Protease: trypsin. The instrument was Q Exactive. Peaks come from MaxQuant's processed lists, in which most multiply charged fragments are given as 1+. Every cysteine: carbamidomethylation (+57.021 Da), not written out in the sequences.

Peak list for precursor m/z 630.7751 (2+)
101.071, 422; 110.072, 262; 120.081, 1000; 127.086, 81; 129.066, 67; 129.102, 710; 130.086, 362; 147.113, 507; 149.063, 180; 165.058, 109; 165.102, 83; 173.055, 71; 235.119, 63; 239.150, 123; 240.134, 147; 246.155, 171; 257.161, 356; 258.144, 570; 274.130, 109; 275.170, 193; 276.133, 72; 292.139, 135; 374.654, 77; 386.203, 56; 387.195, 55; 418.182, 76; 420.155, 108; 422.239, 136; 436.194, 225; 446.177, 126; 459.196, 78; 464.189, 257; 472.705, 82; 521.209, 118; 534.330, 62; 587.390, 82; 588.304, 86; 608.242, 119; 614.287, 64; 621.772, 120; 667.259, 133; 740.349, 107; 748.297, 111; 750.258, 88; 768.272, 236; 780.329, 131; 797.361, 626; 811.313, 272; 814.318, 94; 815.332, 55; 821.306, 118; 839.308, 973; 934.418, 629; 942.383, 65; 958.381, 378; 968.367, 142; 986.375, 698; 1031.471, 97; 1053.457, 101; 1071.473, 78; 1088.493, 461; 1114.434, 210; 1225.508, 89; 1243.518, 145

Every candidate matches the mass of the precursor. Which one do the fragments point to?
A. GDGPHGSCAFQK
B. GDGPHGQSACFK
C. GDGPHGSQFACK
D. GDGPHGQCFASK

A. b and y ions matched in the spectrum: 16 for A, 10 for B, 11 for C and 10 for D.

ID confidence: 99%
Interpreted peaks: 101.071: immonium Q; 110.072: immonium H; 120.081: immonium F; 129.102: y1-H2O; 130.086: y1-NH3; 147.113: y1; 173.055: b2; 235.119: internal PH; 257.161: y2-H2O; 258.144: y2-NH3; 275.170: y2; 276.133: internal FQ; 292.139: internal GPH; 420.155: b9++; 422.239: y3; 436.194: a5; 446.177: b5-H2O; 459.196: y8-NH3++; 464.189: b5; 521.209: b6; 608.242: b7; 621.772: parent-H2O++; 750.258: b8-H2O; 768.272: b8; 780.329: y7-NH3; 797.361: y7; 811.313: a9; 821.306: b9-H2O; 839.308: b9; 934.418: y8; 958.381: a10; 968.367: b10-H2O; 986.375: b10; 1031.471: y9; 1071.473: y10-NH3; 1088.493: y10; 1114.434: b11